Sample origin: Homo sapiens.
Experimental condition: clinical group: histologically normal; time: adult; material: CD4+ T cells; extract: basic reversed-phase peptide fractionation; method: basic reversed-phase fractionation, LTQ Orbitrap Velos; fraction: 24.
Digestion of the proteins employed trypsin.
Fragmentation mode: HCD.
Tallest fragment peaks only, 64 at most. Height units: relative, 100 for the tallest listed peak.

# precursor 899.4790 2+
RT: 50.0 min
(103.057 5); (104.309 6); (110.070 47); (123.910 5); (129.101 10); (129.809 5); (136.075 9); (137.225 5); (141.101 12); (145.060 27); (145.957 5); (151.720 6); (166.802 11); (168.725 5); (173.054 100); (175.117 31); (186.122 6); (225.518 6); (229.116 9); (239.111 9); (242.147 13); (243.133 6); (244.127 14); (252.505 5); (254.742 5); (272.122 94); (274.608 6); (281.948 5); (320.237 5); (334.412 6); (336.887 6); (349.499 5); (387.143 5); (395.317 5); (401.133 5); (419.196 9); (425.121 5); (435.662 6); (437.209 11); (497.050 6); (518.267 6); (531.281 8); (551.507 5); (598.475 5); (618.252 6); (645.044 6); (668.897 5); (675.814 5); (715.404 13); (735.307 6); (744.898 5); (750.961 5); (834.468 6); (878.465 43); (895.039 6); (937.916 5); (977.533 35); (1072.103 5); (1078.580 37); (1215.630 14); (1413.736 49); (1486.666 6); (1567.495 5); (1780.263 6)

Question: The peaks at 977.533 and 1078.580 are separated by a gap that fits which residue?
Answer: They sit 101.047 apart, and that matches threonine (T) (residue mass 101.048).

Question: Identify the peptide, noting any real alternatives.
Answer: [Carbamyl]-EVIPTHTVYALNIER (almost certain)

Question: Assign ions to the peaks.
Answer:
| m/z | ion |
|---|---|
| 173.054 | b1 |
| 272.122 | b2 |
| 1413.736 | y12 |
| 110.070 | immonium H |
| 878.465 | y7 |
| 1078.580 | y9 |
| 977.533 | y8 |
| 175.117 | y1 |
| 145.060 | a1 |
| 244.127 | a2 |
| 1215.630 | y10 |
| 715.404 | y6 |
| 437.209 | PTHT internal |
| 136.075 | immonium Y |
| 239.111 | TH internal |
| 531.281 | y4 |
| 243.133 | IE internal |

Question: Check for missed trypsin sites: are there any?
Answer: None were missed.

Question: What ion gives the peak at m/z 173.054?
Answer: At m/z 173.054 the ion is b1, which denotes the first residue (E), charge 1+.